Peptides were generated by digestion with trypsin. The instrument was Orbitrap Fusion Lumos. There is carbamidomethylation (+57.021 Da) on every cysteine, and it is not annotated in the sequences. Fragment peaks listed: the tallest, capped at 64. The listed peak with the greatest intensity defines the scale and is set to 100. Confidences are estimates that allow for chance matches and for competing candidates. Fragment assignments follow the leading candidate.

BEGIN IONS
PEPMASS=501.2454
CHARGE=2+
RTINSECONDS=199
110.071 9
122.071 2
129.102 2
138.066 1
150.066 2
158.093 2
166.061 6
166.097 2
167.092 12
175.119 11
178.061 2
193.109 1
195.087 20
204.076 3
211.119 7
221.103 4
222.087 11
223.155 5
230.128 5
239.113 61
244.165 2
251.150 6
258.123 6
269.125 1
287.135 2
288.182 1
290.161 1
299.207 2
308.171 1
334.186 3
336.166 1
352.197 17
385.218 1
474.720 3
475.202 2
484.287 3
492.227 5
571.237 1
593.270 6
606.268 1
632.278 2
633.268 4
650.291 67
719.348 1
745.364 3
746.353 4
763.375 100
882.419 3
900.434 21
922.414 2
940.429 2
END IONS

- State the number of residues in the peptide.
  Length: 9 residues.

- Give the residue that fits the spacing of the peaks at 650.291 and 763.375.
  For a gap of 113.084, the match is leucine or isoleucine (L/I), with residue mass 113.084.

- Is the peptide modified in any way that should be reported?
  No.

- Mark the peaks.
  * 110.071 = H immonium
* 158.093 = y1-17
* 175.119 = y1
* 211.119 = a2
* 221.103 = b2-18
* 223.155 = internal-HL-28
* 239.113 = b2
* 251.150 = internal-HL
* 287.135 = y2-17
* 308.171 = internal-HLG
* 334.186 = b3-18
* 352.197 = b3
* 492.227 = y4
* 593.270 = y5
* 632.278 = y6-18
* 633.268 = y6-17
* 650.291 = y6
* 745.364 = y7-18
* 746.353 = y7-17
* 763.375 = y7
* 882.419 = y8-18
* 900.434 = y8

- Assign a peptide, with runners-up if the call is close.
  THLGTGMER
Match confidence: very strong

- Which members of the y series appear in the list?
  y1, y4, y5, y6, y7 and y8.

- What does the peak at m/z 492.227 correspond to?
  You are looking at y4 at m/z 492.227, which corresponds to the last 4 residues (GMER), charge 1+.

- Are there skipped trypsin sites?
  Zero missed sites.

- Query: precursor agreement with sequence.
  Taking 501.2453 as the calculated m/z, the error equals +0.2 ppm.